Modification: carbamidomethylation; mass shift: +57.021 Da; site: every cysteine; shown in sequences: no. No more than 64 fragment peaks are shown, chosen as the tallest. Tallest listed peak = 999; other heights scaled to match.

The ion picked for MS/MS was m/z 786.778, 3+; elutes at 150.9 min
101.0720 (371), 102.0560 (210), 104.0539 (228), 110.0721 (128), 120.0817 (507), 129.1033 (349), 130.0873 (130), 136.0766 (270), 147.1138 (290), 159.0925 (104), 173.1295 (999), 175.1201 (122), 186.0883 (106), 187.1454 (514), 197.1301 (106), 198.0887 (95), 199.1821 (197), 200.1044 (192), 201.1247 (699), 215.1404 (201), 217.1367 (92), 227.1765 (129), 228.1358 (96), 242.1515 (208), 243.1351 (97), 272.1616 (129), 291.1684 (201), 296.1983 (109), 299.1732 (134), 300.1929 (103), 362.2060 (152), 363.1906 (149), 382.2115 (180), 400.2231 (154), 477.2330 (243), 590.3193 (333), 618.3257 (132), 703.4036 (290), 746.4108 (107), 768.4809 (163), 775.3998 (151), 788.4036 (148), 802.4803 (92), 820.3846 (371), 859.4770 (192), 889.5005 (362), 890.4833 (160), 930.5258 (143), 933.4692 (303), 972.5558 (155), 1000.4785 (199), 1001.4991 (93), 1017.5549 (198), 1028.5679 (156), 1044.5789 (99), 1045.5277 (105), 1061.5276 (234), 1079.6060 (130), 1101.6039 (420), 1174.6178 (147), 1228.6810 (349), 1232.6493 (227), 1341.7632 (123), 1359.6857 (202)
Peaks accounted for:
| m/z | ion |
|---|---|
| 147.1138 | y1 +K |
| 363.1906 | y3 +SE |
| 477.2330 | y4 +N |
| 590.3193 | y5 +L |
| 703.4036 | y6 +I |
| 802.4803 | y7 +V |
| 889.5005 | y8 +S |
| 1017.5549 | y9 +Q |
| 930.5258 | y16++ |
| 1079.6060 | y19++ +AQV |
| 201.1247 | b2 +SL |
| 272.1616 | b3 +A |
| 400.2231 | b4 +Q |
| 768.4809 | b7 +VLR |
| 1228.6810 | b11 |
| 1341.7632 | b12 +I |
| 129.1033 | y1-H2O |
| 130.0873 | y1-NH3 |
| 382.2115 | b4-H2O |
| 173.1295 | a2 |
| 299.1732 | int(AQV) |
| 300.1929 | int(SVI) |
| 101.0720 | imm. Q |
| 102.0560 | imm. E |
| 136.0766 | imm. Y |
Rank 1: SLAQVLRPYAEIQSVILNSEK (prob. 0.99)
Modified residues: none
Calculated monoisotopic mass: 2357.2955 Da
Share of listed intensity explained: 48%
Cleavages seen: 14 of 20
From protein: Nrd1 complex RNA-binding subunit (CAALFM_C500790CA, A0A1D8PN05)
Observed mass: 2357.312 Da

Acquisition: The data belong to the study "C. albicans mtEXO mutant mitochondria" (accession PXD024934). Derived from Candida albicans. Proteins were cut into peptides with trypsin. Precursors were fragmented using HCD; instrument: LTQ Orbitrap Elite.